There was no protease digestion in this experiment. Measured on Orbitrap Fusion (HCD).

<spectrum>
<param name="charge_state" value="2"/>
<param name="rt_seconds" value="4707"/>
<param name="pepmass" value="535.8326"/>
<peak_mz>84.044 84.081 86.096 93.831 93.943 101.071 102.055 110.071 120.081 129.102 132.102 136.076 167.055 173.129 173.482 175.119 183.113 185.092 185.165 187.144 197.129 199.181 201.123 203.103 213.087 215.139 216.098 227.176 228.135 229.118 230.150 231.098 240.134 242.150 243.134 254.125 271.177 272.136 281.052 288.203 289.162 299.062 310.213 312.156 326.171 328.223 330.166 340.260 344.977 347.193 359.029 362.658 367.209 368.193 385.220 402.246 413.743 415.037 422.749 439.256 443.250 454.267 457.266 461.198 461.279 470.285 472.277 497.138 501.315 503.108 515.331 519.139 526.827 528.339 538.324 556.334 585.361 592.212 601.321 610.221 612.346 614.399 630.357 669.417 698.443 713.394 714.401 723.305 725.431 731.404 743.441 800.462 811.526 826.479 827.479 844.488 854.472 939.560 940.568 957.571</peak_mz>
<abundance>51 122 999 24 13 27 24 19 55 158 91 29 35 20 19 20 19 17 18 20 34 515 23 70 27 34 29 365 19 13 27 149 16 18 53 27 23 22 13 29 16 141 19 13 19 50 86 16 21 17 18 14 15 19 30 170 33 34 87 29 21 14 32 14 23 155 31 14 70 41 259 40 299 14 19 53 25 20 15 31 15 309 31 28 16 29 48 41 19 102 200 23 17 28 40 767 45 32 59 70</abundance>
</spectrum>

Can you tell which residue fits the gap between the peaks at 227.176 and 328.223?
gap=101.047; residue=threonine (T); residue mass=101.048

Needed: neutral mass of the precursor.
M = (m/z − 1.00728) × 2 = 1069.651 Da.

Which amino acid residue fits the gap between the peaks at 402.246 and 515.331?
A residue mass of 113.084, that of leucine or isoleucine (L/I), matches the observed gap of 113.085.

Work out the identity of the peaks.
84.044 → immonium E-H2O
86.096 → immonium L/I
102.055 → immonium E
132.102 → y1
187.144 → internal-LT-CO
197.129 → internal-LT-H2O
199.181 → a2
201.123 → internal-EV-CO
203.103 → internal-TE-CO
213.087 → internal-TE-H2O
215.139 → internal-LT
227.176 → b2
228.135 → internal-LN
229.118 → internal-EV
231.098 → internal-TE
271.177 → y2-NH3
288.203 → y2
310.213 → b3-H2O
312.156 → internal-TEV-H2O
328.223 → b3
330.166 → internal-TEV
385.220 → y3-NH3
402.246 → y3
413.743 → y7-H2O^2
422.749 → y7^2
439.256 → b4-H2O
443.250 → internal-LTEV
457.266 → b4
461.279 → b8-H2O^2
470.285 → b8^2
515.331 → y4
526.827 → precursor-H2O^2
528.339 → a5
538.324 → b5-H2O
556.334 → b5
614.399 → y5
669.417 → b6
725.431 → y6-H2O
743.441 → y6
826.479 → y7-H2O
844.488 → y7
939.560 → b8
957.571 → y8

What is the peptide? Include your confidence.
LLTEVLNRI (firm)

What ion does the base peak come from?
Assignment for m/z 86.096: immonium L/I, i.e. the immonium ion of leucine or isoleucine.